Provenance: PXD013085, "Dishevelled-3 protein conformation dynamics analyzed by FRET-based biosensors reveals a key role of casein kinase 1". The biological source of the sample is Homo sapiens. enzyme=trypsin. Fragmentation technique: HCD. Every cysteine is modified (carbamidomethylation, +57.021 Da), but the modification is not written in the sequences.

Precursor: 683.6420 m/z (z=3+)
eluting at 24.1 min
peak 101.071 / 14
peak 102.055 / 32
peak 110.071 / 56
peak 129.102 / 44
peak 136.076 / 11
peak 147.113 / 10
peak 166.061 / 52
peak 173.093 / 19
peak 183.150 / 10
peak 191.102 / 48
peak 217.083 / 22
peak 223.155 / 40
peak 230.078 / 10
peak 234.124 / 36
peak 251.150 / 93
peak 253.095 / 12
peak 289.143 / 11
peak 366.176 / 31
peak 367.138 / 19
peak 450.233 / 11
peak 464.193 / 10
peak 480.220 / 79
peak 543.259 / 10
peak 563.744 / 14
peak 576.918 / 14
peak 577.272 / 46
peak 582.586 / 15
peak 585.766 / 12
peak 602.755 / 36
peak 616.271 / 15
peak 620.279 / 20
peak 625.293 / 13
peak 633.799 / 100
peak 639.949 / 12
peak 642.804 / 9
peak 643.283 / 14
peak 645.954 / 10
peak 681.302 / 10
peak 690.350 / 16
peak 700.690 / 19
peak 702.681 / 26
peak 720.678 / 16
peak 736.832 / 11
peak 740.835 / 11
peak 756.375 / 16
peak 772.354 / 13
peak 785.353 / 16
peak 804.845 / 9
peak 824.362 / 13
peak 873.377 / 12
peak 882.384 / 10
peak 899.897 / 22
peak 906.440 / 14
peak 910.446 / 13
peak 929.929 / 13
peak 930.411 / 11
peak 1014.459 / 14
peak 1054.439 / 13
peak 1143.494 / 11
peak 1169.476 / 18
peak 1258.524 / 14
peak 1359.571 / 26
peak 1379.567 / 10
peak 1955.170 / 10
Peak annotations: b2 (251.150), b4 (480.220), Imm-H (110.071), y2 (191.102), b5 (577.272), a2 (223.155), Imm-E (102.055), b3 (366.176), y12 (1359.571), TD internal (217.083), y16++ (899.897), HDN internal (367.138), y2-H2O (173.093), b6 (690.350), y14++ (785.353), y11 (1258.524), b8 (906.440), y9 (1014.459), y10-NH3++ (563.744), b16++ (929.929), b13++ (772.354), HD internal (253.095), b5++ (289.143), y13++ (736.832), y10 (1143.494), HDNP internal (464.193), y17+++ (645.954), DN internal (230.078), y8-H2O (882.384)
Call: LHDNPLTDENKEHEADTA - very high, 99%
Modified residues: none
Molecular formula: C84H129N25O35
Calculated mass: 2047.9083 Da
Matched intensity: 52%
Bonds covered: 11 of 17
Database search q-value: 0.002
Organism: Homo sapiens
Observed mass: 2047.904 Da
Stretches of unproven order: N10-H13, E14-D16, T17-A18